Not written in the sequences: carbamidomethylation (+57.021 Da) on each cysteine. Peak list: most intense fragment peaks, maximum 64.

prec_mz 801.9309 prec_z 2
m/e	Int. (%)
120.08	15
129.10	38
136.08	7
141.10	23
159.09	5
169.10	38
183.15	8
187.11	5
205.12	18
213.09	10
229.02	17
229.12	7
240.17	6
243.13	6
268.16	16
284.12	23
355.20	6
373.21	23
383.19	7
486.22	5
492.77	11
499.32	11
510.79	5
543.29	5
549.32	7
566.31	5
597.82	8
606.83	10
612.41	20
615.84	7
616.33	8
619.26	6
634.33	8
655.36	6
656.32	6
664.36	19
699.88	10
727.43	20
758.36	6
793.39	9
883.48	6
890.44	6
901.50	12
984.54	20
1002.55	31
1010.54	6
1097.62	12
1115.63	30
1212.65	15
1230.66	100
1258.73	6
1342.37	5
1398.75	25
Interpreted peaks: 205.12: y2, 373.21: y4, 499.32: b5, 612.41: b6, 727.43: b7, 901.50: b9, 1002.55: b10, 1115.63: b11, 1230.66: b12, 615.84: b12(2+), 664.36: b13(2+), 1398.75: b14, 699.88: b14(2+), 187.11: y2-18, 355.20: y4-18, 169.10: b2-17, 883.48: b9-18, 984.54: b10-18, 492.77: b10-18(2+), 1097.62: b11-18, 549.32: b11-18(2+), 1212.65: b12-18, 606.83: b12-18(2+), 655.36: b13-18(2+), 213.09: int(DP), 229.12: int(ID), 268.16: int(PAV), 284.12: int(DPA), 383.19: int(DPAV)
Peptide candidates: {"KGSLLIDSSTIDPAVS": "firm, 99%"}
Molecular formula: C69H119N17O26 | Calculated mass: 1601.8512 Da | Precursor mass error: -2.5 ppm | Share of listed intensity explained: 71% | Backbone bonds with an ion: 9 of 15 | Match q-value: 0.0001 | Source protein: 3-hydroxyisobutyrate dehydrogenase, mitochondrial (HIBADH, P31937) | Protein positions: 125-140 | Neutral mass: 1601.847 Da

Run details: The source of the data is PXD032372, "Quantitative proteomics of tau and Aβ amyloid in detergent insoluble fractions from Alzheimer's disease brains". In terms of species, the sample is from Homo sapiens. Recorded for this sample: material: frontal cortex; clinical group: Alzheimer's disease. Cleavage enzyme: Lys-N. Spectra were acquired by HCD fragmentation; the instrument was Orbitrap Eclipse.